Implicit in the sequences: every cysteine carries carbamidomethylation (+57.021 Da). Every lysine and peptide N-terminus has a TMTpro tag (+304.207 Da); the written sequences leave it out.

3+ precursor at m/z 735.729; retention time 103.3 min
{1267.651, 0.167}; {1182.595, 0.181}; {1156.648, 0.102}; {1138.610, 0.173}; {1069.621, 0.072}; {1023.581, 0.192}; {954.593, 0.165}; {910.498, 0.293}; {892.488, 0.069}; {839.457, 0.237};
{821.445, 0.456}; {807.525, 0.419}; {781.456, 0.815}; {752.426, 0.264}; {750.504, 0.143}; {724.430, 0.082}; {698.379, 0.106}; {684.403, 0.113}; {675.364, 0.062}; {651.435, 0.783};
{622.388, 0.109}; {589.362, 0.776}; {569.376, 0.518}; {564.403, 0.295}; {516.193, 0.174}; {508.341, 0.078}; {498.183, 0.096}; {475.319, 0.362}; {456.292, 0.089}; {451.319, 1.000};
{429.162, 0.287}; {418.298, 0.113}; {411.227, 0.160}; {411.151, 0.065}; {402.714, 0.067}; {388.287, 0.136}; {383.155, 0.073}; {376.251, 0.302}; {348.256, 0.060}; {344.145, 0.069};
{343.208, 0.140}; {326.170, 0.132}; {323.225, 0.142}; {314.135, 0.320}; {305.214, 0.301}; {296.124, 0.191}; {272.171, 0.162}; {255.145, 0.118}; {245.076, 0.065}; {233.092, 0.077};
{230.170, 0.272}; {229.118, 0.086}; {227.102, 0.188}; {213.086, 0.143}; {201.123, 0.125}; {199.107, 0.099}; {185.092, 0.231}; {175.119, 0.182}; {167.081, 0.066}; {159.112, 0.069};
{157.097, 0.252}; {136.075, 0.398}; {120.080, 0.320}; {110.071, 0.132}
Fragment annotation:
175.12 y1 +R
272.17 y2 +P
343.21 y3 +A
456.29 y4 +L
569.38 y5 +L
684.40 y6 +D
781.46 y7 +P
910.50 y8 +E
1023.58 y9 +I
1138.61 y10 +D
1267.65 y11 +E
376.25 b1 +A
475.32 b2 +V
589.36 b3 +N
752.43 b4 +Y
839.46 b5 +S
1182.60 b8 +VED
255.15 y2-NH3
892.49 y8-H2O
821.45 b5-H2O
348.26 a1
724.43 a4
185.09 int PD-CO
199.11 int EP-CO
201.12 int VE-CO
213.09 int PD
227.10 int EP
229.12 int VE
245.08 int ED
326.17 int PDL
344.15 int VED
136.08 immonium Y
305.21 intact tag
Assignment: AVNYSVEDIEPDLLAPR
Match probability: 99%
Mods: only the fixed ones; Theoretical neutral mass: 2204.1650 Da; Intensity explained: 54%; Protein's organism: Mus musculus; Measured neutral mass: 2204.165 Da

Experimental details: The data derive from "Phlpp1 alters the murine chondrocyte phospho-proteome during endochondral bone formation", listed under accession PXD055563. organism=Mus musculus. Experimental condition: material: chondrocytes; extract: total protein (unenriched); fraction: 07. The peptides result from digestion with trypsin. Data acquired on Orbitrap Fusion Lumos.